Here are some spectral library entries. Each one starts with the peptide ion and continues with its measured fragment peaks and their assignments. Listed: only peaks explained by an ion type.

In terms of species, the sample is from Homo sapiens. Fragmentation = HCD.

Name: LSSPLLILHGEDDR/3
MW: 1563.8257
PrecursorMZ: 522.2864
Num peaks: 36
110.07 27 immonium H
157.10 13 internal SP-28
173.13 36 a2
175.12 58 y1
183.11 27 b2-18
183.15 35 internal PL-28
185.09 8 internal SP
199.18 17 internal LL-28
201.12 19 b2
211.15 33 internal PL
227.18 22 internal LL
251.15 11 internal LH
270.15 13 b3-18
280.17 42 internal SPL-18
290.15 100 y2
298.18 19 internal SPL
324.23 29 internal PLL
364.65 36 y6(2+)
405.18 11 y3
411.26 12 internal SPLL
421.20 19 y7(2+)
426.57 16 y11(3+)
437.32 14 internal PLLI
439.16 11 internal HGED
477.74 16 y8(2+)
534.28 45 y9(2+)
550.40 4 internal PLLIL
590.82 18 y10(2+)
591.24 76 y5
639.35 20 y11(2+)
682.87 8 y12(2+)
687.46 7 internal PLLILH
728.30 77 y6
841.39 63 y7
954.47 41 y8
1067.56 22 y9
Est. probability: 99%

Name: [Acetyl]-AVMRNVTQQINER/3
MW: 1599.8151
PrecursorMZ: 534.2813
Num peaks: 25
175.12 49 y1
214.12 8 internal NV
230.11 6 internal TQ
244.09 6 internal NE
304.16 10 y2
321.17 10 y5-18(2+)
385.20 19 y6-18(2+)
398.71 10 b7-18(2+)
401.18 23 y3-17
418.20 78 y3
462.74 10 b8-18(2+)
471.26 6 internal TQQI
514.26 6 y4-17
531.29 100 y4
614.31 11 b5
641.33 20 y5-18
642.32 30 y5-17
659.35 91 y5
713.38 10 b6
770.38 34 y6-17
787.40 61 y6
888.45 40 y7
987.52 9 y8
988.53 10 y8 iso1
1101.56 27 y9
Est. probability: 99%

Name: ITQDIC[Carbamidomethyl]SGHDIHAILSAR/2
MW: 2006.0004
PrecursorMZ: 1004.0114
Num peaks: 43
175.12 39 y1
187.14 16 a2
197.13 10 b2-18
215.14 19 b2
230.11 18 internal TQ
244.09 57 internal QD
246.16 14 y2
325.19 27 b3-18
333.19 52 y3
343.20 9 b3
345.14 71 internal TQD
357.18 13 internal QDI
430.23 54 a4
440.21 12 b4-18
446.27 78 y4
458.22 100 b4
543.31 37 a5
559.36 46 y5
566.81 9 y10(2+)
571.31 9 b5
630.39 64 y6
638.84 14 y12(2+)
718.86 19 y13(2+)
719.36 22 y13(2+) iso1
767.45 91 y7
775.40 33 y14(2+)
832.91 16 y15(2+)
880.54 88 y8
888.43 23 y16-17(2+)
947.46 18 y17(2+)
995.57 50 y9
1127.48 24 b10
1132.62 31 y10
1189.64 51 y11
1240.56 10 b11
1276.67 66 y12
1377.62 13 b12
1419.68 14 y13-17
1436.71 92 y13
1448.66 13 b13
1549.79 17 y14
1561.74 10 b14
1664.81 16 y15
Est. probability: 99%